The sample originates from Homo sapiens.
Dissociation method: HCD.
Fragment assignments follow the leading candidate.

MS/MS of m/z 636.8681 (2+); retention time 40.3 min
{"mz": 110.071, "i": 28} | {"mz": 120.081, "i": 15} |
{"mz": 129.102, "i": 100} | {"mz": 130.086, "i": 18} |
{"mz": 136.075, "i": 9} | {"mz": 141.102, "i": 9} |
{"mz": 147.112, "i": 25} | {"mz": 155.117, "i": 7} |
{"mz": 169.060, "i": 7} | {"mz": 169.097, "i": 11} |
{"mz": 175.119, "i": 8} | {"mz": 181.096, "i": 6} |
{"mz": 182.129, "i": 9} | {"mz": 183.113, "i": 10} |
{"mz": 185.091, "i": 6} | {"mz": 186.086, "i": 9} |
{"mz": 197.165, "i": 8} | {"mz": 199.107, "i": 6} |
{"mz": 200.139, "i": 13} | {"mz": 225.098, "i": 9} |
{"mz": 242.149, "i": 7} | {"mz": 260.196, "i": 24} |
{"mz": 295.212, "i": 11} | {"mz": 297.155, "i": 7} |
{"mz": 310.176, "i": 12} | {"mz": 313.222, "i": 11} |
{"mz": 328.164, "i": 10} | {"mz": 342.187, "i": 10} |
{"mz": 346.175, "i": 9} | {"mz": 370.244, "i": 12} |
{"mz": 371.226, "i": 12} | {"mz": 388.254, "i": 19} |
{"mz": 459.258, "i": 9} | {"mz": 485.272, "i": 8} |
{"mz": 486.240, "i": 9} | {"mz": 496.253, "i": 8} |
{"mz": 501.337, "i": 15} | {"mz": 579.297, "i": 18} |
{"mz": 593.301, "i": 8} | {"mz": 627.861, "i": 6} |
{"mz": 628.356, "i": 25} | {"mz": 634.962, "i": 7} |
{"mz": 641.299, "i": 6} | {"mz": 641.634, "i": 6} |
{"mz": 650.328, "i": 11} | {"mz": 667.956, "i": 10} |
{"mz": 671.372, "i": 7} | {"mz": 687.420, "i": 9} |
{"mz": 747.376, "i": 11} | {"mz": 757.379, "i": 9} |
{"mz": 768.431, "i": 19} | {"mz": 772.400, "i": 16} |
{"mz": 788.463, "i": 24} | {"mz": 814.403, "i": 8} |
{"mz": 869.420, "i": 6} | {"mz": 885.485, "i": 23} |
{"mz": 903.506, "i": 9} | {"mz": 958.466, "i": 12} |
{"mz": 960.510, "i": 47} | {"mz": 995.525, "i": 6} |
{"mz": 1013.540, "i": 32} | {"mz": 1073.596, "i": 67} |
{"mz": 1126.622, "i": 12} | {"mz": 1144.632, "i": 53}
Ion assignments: y1 at 147.11; y2 at 260.20; y3 at 388.25; y4 at 501.34; y5 at 687.42; y6 at 788.46; y8 at 960.51; y9 at 1073.60; y10 at 1144.63; b2 at 200.14; b3 at 313.22; b4 at 370.24; b5 at 485.27; b7 at 772.40; b8 at 885.49; b9 at 1013.54; b10 at 1126.62; y1-H2O at 129.10; y1-NH3 at 130.09; y3-NH3 at 371.23; b2-H2O at 182.13; b2-NH3 at 183.11; b3-H2O at 295.21; b9-H2O at 995.53; precursor-H2O^2 at 627.86; precursor-NH3^2 at 628.36; int(LQ) at 242.15
Candidates, best first: {"KALGDTWLQIK": "near certain"}
Modified residues: none
Chemical formula: C59H97N15O16
Precursor mass error: -1.7 ppm
Share of listed intensity explained: 63%
Cleavages seen: 10 of 10
Protein: Transcription cofactor vestigial-like protein 4 (VGLL4, Q14135)
Location: 243-253
Observed mass: 1271.722 Da